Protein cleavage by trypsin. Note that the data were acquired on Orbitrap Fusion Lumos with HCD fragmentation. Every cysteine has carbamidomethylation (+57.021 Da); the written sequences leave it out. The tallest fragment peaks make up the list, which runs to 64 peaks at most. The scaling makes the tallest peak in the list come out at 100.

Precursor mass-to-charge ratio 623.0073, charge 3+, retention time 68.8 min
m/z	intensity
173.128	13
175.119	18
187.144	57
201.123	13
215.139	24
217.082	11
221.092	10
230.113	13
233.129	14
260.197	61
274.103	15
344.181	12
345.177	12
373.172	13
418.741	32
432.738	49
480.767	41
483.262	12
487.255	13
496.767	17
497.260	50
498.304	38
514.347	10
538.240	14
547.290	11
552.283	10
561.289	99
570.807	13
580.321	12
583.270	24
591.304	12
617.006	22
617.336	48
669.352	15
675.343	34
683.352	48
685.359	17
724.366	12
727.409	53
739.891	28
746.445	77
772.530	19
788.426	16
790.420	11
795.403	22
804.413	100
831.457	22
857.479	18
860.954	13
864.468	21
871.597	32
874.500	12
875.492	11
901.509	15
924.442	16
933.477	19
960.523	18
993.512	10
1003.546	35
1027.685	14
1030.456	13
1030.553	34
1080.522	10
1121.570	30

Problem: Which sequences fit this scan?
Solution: RLLDTAGHQ[Deamidated]QPFLELK
Certainty: strong, 95%

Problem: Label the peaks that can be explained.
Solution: 804.413 b14^2, 561.289 b10^2, 746.445 y6, 260.197 y2, 727.409 b7, 497.260 b9^2, 432.738 b8^2, 683.352 b12^2, 617.336 precursor-17^3, 498.304 b4, 1003.546 y8, 1121.570 b10, 739.891 b13^2, 795.403 b14-18^2, 617.006 precursor-18^3, 864.468 b8, 857.479 y7-17, 685.359 y12^2, 860.954 b15^2, 570.807 y9^2, 487.255 internal PFLE, 230.113 internal TAG, 874.500 y7, 217.082 internal DT, 552.283 b10-18^2, 993.512 b9

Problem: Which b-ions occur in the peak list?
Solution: b4, b7, b8, b9, b10, b12, b13, b14 and b15.